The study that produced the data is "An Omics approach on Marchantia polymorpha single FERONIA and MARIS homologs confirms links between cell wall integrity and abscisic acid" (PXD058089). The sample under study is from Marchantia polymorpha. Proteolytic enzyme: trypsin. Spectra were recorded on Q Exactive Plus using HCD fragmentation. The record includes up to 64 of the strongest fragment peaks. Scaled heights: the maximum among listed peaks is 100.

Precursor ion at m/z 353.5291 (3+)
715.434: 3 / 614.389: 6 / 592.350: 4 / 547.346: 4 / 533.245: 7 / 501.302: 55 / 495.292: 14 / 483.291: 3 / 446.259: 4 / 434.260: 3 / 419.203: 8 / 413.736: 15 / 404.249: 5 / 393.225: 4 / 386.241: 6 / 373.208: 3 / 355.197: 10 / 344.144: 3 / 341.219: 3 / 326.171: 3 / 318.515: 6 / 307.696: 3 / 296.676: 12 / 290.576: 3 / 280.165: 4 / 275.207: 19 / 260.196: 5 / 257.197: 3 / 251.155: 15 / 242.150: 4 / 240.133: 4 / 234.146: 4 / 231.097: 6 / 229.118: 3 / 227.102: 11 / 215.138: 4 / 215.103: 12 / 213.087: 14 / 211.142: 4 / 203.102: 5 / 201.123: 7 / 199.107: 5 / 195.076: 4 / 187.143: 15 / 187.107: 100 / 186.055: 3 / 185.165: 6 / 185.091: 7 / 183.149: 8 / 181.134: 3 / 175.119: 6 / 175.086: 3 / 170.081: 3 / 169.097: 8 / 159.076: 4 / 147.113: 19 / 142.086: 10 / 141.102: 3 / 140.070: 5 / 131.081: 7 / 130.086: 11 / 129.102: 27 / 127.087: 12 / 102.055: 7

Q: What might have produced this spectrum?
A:
#1 DVETLPEKK [99%]

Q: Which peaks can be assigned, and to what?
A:
  147.113 y1+
  275.207 y2+
  404.249 y3+
  501.302 y4+
  251.155 y4++
  614.389 y5+
  307.696 y5++
  715.434 y6+
  215.103 b2+
  344.144 b3+
  129.102 y1-H2O+
  130.086 y1-NH3+
  257.197 y2-H2O+
  386.241 y3-H2O+
  483.291 y4-H2O+
  242.150 y4-H2O++
  413.736 y7-H2O++
  187.107 a2+
  183.149 int(LP-CO)
  187.143 int(TL-CO)
  199.107 int(PE-CO)
  201.123 int(VE-CO)
  203.102 int(ET-CO)
  211.142 int(LP)
  213.087 int(ET-H2O)
  215.138 int(TL)
  227.102 int(PE)
  229.118 int(VE)
  231.097 int(ET)
  355.197 int(PEK)
  102.055 imm. E

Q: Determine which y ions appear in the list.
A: y1, y2, y3, y4, y5 and y6.

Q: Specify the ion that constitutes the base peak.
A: The ion observed at m/z 187.107 is a2+. It represents the first 2 residues (DV), charge 1+, minus CO.

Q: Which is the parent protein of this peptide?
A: Uncharacterized protein (AXG93_2351s1140, A0A176W7D0), residues 525 to 533; it is shared, with other genes numbering 1.